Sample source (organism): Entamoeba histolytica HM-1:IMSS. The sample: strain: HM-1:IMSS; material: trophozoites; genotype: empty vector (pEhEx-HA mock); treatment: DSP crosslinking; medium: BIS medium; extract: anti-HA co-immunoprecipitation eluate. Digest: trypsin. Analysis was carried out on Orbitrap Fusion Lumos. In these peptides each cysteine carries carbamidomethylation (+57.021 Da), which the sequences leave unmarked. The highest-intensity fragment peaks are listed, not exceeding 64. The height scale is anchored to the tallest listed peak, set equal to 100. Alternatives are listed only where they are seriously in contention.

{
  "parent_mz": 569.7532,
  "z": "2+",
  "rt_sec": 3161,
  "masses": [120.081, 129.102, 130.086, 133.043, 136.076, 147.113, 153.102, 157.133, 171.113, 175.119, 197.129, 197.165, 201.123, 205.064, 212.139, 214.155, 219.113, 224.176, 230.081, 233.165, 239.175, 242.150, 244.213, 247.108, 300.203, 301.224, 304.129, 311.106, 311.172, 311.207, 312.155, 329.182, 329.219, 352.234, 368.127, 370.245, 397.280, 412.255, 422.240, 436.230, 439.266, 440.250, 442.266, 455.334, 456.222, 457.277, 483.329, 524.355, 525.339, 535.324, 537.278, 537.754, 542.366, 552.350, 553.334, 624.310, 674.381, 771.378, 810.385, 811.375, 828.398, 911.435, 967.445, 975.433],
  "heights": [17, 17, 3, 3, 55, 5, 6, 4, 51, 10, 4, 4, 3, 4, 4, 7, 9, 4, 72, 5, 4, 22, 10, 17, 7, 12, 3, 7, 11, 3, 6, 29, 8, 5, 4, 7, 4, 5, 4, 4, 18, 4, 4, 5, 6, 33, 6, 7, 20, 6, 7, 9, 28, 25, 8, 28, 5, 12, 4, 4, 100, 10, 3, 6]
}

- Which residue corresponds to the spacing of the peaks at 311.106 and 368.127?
  That is a gap of 57.021, so it matches glycine (G) (residue mass 57.021).

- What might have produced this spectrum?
  1) YM(+15.99)GFSTNFR (0.99)

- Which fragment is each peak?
  175.119: y1 | 436.230: y3 | 537.278: y4 | 624.310: y5 | 771.378: y6 | 828.398: y7 | 975.433: y8 | 311.106: b2 | 368.127: b3 | 810.385: y7-H2O | 811.375: y7-NH3 | 911.435: y8-CH4SO | 247.108: b2-CH4SO | 304.129: b3-CH4SO | 537.754: prec-CH4SO^2 | 120.081: Imm-F | 136.076: Imm-Y